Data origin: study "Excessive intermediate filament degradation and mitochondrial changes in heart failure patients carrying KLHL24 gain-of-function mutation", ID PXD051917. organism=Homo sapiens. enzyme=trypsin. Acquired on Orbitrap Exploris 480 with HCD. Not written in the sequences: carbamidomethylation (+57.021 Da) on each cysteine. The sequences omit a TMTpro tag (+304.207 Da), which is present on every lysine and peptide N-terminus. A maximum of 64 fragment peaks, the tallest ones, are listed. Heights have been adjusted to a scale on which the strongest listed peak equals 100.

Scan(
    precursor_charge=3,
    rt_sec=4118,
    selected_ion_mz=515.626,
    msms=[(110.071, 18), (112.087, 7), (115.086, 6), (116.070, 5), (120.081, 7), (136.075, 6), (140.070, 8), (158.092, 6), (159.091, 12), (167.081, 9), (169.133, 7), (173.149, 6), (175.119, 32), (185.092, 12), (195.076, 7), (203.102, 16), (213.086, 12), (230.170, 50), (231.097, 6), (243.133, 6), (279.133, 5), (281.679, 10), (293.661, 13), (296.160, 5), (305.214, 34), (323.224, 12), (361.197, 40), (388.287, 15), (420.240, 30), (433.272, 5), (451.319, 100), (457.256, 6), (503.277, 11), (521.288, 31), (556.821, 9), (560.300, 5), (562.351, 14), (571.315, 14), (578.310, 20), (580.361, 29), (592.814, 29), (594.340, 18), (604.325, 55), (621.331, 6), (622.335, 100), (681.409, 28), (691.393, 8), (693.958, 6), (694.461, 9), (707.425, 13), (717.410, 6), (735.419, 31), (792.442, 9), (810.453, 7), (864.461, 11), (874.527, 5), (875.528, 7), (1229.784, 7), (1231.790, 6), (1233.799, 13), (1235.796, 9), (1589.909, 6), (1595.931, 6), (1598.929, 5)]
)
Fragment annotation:
int TT-H2O	185.092
int TT	203.102
int ET-H2O	213.086
int ET	231.097
int LE	243.133
y2-H2O^2	281.679
intact tag	305.214
b1	420.240
y1	451.319
b2-H2O	503.277
b2	521.288
y2-H2O	562.351
y2	580.361
a3	594.340
b3-H2O	604.325
b3	622.335
y3	681.409
a4	707.425
b4-H2O	717.410
b4	735.419
y4-H2O	792.442
y4	810.453
b5	864.461
Proposed peptide: DTTLETEK (99%)
Calculated mass: 1543.8590 Da
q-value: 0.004
From protein: Nipped-B-like protein (NIPBL, Q6KC79)
Organism: Homo sapiens
Measured neutral mass: 1543.856 Da
Stretches of unproven order: none